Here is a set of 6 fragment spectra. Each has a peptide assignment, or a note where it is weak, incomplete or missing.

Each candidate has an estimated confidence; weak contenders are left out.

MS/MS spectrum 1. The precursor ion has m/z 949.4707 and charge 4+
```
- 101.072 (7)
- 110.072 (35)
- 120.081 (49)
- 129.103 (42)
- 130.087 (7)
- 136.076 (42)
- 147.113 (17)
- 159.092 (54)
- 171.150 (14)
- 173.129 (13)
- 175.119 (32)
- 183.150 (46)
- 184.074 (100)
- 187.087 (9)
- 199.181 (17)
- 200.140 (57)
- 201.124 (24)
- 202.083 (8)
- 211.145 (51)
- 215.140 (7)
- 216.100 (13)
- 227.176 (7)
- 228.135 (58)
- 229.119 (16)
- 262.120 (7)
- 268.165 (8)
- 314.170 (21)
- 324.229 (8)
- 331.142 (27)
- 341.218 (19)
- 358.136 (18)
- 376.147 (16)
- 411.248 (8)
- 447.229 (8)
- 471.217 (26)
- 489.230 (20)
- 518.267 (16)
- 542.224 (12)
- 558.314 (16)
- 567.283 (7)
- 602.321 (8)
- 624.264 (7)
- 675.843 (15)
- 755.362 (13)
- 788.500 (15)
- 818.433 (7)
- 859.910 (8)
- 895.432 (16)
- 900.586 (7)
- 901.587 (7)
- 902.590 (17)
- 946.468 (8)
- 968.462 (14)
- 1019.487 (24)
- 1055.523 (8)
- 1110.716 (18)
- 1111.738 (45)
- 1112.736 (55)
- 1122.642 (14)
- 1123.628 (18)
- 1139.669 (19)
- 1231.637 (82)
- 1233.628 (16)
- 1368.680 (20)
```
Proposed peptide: SSNSLIETNNTVVVDLATFADAYHPWNYIFHVR via the M+1 peak
Est. probability: 0.65
Lower-ranked matches: SSNSLIETNN(deam)TVVVDLATFADAYHPWNYIFHVR [0.10]; SSNSLIETN(deam)NTVVVDLATFADAYHPWNYIFHVR [0.10]
The extra dalton could be deamidation or an isotope peak.
Marked peaks (first sequence):
| m/z | ion |
|---|---|
| 1231.637 | y_9 |
| 159.092 | Imm-W |
| 120.081 | Imm-F |
| 136.076 | Imm-Y |
| 110.072 | Imm-H |
| 175.119 | y_1 |
| 471.217 | b_5-H2O |
| 314.170 | int(VVD) |
| 1368.680 | y_10 |
| 489.230 | b_5 |
| 358.136 | b_4-H2O |
| 558.314 | y_4 |
| 376.147 | b_4 |
| 968.462 | y_15²⁺ |
| 602.321 | b_6 |
| 411.248 | y_3 |

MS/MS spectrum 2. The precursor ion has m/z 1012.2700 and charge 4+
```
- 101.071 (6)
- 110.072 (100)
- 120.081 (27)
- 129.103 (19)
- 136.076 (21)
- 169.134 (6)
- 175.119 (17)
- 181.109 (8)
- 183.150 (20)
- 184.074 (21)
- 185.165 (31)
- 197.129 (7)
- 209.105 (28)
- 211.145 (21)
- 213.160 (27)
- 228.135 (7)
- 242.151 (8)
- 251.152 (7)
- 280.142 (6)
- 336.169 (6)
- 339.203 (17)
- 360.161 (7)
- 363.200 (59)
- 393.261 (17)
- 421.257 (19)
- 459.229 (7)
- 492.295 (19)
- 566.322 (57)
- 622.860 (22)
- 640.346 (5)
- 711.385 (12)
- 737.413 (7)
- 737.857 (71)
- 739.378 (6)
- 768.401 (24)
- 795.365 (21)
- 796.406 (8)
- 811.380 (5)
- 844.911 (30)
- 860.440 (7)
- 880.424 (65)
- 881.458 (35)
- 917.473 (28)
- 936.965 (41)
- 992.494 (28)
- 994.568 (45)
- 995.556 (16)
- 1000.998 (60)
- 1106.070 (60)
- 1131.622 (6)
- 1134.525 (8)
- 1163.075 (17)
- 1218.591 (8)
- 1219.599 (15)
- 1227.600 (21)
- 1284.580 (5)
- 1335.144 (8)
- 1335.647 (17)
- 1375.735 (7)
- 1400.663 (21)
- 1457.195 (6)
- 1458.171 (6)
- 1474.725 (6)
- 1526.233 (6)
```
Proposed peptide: IVAHAFEIIHLMTDQNPIQIAVDAIVNC(cam)GPREDSTR via the M+2 peak
Est. probability: 0.95
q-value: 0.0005
Marked peaks:
| m/z | ion |
|---|---|
| 110.072 | Imm-H |
| 737.857 | y_13²⁺ |
| 880.424 | y_16²⁺ |
| 1000.998 | y_18²⁺ |
| 1106.070 | y_20²⁺ |
| 363.200 | y_3 |
| 566.322 | b_10²⁺ |
| 994.568 | b_9 |
| 936.965 | y_17²⁺ |
| 185.165 | a_2 |
| 844.911 | y_15²⁺ |
| 209.105 | int(AH) |
| 917.473 | b_16²⁺ |
| 992.494 | y_18-NH3²⁺ |
| 213.160 | b_2 |
| 120.081 | Imm-F |
| 768.401 | b_7 |
| 622.860 | b_11²⁺ |
| 211.145 | int(PI) |
| 1400.663 | y_25²⁺ |
| 795.365 | y_14²⁺ |
| 183.150 | int(PI-CO) |
| 421.257 | b_4 |
| 492.295 | b_5 |
| 393.261 | a_4 |
| 1163.075 | y_21²⁺ |
| 339.203 | int(PIQ) |
| 1335.647 | y_24²⁺+i |
| 175.119 | y_1 |
| 242.151 | int(IQ) |
| 181.109 | int(AH-CO) |
| 1218.591 | y_22-NH3²⁺ |
| 796.406 | b_14²⁺ |
| 1335.144 | y_24²⁺ |
| 251.152 | int(IH) |
| 860.440 | b_15²⁺ |
| 1375.735 | b_12 |
| 459.229 | y_8²⁺ |
| 101.071 | Imm-Q |
| 1131.622 | b_10 |
| 1474.725 | y_13 |
| 280.142 | int(AHA) |
| 1457.195 | y_26²⁺ |

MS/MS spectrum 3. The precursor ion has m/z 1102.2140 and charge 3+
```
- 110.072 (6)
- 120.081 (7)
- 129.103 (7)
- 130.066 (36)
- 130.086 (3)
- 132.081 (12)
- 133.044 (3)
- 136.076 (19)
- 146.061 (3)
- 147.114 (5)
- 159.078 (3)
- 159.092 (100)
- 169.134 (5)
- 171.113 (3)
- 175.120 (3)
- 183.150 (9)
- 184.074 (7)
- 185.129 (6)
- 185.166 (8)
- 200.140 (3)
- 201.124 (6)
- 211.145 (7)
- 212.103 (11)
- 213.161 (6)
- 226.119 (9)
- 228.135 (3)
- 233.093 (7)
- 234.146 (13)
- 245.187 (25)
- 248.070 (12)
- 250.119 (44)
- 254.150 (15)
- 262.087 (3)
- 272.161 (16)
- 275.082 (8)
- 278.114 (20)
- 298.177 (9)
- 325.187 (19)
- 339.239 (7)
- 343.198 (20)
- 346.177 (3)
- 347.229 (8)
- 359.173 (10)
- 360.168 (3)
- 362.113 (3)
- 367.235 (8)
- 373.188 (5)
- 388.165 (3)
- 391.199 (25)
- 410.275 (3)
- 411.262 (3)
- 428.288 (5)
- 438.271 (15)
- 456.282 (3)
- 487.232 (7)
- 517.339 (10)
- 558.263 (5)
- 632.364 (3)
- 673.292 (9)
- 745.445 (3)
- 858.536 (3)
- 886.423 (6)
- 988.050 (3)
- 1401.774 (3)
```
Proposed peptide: NYLSC(cam)NITC(cam)DSPLYSIYLEHLLDGIISK via the M+3 peak
Est. probability: 0.85
Lower-ranked matches: NYLSC(cam)N(deam)ITC(cam)DSPLYSIYLEHLLDGIISK via the M+2 peak [0.05]
The extra dalton could be deamidation or an isotope peak.
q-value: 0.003
Marked peaks (first sequence):
| m/z | ion |
|---|---|
| 250.119 | a_2 |
| 391.199 | b_3 |
| 278.114 | b_2 |
| 136.076 | Imm-Y |
| 234.146 | y_2 |
| 517.339 | y_5 |
| 298.177 | int(SPL) |
| 347.229 | y_3 |
| 129.103 | y_1-H2O |
| 110.072 | Imm-H |
| 147.114 | y_1 |
| 373.188 | b_3-H2O |
| 745.445 | y_7 |
| 362.113 | int(SC(cam)N) |
| 133.044 | Imm-C(cam) |
| 130.086 | y_1-NH3 |
| 388.165 | int(C(cam)NI) |
| 858.536 | y_8 |
| 632.364 | y_6 |

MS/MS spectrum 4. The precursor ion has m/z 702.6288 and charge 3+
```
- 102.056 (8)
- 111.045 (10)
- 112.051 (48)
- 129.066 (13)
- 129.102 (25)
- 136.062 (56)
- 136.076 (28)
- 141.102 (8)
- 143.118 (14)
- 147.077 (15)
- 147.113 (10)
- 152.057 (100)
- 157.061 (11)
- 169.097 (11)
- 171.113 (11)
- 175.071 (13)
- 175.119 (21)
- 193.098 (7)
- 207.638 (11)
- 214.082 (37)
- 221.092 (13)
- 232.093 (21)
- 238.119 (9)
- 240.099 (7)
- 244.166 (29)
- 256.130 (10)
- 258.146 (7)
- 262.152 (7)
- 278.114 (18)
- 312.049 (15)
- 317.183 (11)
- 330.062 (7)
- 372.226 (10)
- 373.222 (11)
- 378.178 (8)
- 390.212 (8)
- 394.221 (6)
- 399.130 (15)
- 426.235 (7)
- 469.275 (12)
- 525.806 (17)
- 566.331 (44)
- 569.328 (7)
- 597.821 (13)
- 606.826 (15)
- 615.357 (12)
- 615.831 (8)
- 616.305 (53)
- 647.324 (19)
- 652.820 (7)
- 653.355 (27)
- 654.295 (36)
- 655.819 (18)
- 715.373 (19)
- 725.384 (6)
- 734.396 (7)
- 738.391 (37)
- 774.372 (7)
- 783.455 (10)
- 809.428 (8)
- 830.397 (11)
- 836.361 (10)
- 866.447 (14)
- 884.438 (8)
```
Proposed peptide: SSGLSS(ph)VPAS(ph)RPS(ph)SPPPGAK
Est. probability: 0.15
Lower-ranked matches: SSGLSS(ph)VPASRPS(ph)S(ph)PPPGAK [0.15]; SSGLS(ph)S(ph)VPAS(ph)RPSSPPPGAK [0.10]; SSGLSS(ph)VPAS(ph)RPSS(ph)PPPGAK [0.10]
These differ only in where the modification sits.
Marked peaks (first sequence):
| m/z | ion |
|---|---|
| 566.331 | y_6 |
| 214.082 | b_3-H2O |
| 653.355 | y_7 |
| 129.102 | y_1-H2O |
| 232.093 | b_3 |
| 655.819 | y_13-H3PO4²⁺ |
| 147.077 | a_2 |
| 175.071 | b_2 |
| 469.275 | y_5 |
| 157.061 | b_2-H2O |
| 147.113 | y_1 |
| 372.226 | y_4 |
| 258.146 | y_3-NH3 |

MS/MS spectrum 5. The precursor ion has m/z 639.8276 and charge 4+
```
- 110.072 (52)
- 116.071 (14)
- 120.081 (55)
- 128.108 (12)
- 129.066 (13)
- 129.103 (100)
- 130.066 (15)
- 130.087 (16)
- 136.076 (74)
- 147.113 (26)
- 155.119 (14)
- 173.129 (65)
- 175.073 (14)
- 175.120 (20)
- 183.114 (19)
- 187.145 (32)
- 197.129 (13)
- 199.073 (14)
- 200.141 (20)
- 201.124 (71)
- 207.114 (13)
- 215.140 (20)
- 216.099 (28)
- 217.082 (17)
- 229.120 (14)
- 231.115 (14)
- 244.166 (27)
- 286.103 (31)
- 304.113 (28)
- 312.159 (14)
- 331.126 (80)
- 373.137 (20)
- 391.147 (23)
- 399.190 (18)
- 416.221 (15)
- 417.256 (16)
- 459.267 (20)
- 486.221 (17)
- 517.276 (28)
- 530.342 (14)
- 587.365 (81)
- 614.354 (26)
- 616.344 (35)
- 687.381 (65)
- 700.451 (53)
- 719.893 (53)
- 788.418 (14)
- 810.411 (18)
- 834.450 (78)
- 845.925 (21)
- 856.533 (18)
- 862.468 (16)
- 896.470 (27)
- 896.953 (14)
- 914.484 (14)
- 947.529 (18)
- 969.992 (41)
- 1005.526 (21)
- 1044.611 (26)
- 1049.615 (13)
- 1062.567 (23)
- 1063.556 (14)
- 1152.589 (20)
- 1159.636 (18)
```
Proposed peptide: ISSDTIFTAC(cam)GDKDSTGVIGINRK via the M+1 peak
Est. probability: 0.99
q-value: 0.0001
Marked peaks:
| m/z | ion |
|---|---|
| 129.103 | y_1-H2O |
| 587.365 | y_5 |
| 201.124 | b_2 |
| 173.129 | a_2 |
| 120.081 | Imm-F |
| 700.451 | y_6 |
| 969.992 | y_18²⁺ |
| 286.103 | int(SDT-H2O) |
| 304.113 | int(SDT) |
| 896.470 | y_17²⁺ |
| 1044.611 | y_10 |
| 147.113 | y_1 |
| 391.147 | int(SSDT) |
| 845.925 | y_16²⁺ |
| 183.114 | b_2-H2O |
| 856.533 | y_8 |
| 1159.636 | y_11 |
| 810.411 | y_15²⁺ |
| 486.221 | b_5-H2O |
| 130.087 | y_1-NH3 |
| 417.256 | y_3 |
| 530.342 | y_4 |

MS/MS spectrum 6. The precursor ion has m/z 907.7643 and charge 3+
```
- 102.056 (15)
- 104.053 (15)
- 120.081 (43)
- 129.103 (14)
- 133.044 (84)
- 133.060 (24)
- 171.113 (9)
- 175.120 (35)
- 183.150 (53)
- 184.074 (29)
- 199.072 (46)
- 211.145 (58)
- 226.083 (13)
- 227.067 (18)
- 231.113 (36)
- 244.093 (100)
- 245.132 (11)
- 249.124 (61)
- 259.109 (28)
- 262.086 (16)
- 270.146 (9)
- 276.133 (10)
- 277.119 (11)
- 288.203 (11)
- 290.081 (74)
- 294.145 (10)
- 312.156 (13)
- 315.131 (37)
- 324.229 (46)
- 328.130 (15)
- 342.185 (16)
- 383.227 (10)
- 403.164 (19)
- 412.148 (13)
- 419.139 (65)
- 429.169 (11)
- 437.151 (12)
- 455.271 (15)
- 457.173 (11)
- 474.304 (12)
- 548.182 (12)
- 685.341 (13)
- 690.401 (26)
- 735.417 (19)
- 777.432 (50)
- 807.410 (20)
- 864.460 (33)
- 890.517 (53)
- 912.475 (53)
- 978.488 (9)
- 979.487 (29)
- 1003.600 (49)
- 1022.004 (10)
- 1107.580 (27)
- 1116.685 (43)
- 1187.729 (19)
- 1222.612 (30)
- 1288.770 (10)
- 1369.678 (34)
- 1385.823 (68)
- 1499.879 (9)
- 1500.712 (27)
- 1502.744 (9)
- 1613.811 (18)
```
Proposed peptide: EFC(cam)ELSMPILMFDKDENFSVLR via the M+1 peak
Est. probability: 0.99
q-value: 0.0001
Marked peaks:
| m/z | ion |
|---|---|
| 133.044 | Imm-C(cam) |
| 419.139 | b_3-H2O |
| 249.124 | a_2 |
| 912.475 | y_15²⁺ |
| 324.229 | int(PIL) |
| 120.081 | Imm-F |
| 175.120 | y_1 |
| 1369.678 | y_11 |
| 864.460 | y_7 |
| 1222.612 | y_10 |
| 979.487 | y_8 |
| 259.109 | b_2-H2O |
| 1500.712 | y_12 |
| 1107.580 | y_9 |
| 807.410 | y_13²⁺ |
| 735.417 | y_6 |
| 403.164 | int(C(cam)EL) |
| 1613.811 | y_13 |
| 342.185 | int(MPI) |
| 455.271 | int(MPIL) |
| 102.056 | a_1 |
| 104.053 | Imm-M |
| 685.341 | y_11²⁺ |
| 474.304 | y_4 |
| 437.151 | b_3 |
| 548.182 | b_4-H2O |
| 277.119 | b_2 |
| 288.203 | y_2 |

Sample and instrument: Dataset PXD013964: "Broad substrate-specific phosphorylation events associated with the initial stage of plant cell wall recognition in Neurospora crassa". The biological material was derived from Neurospora crassa. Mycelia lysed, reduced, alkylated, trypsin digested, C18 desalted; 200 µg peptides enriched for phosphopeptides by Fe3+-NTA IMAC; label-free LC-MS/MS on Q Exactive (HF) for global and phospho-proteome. Proteins were cut into peptides with trypsin.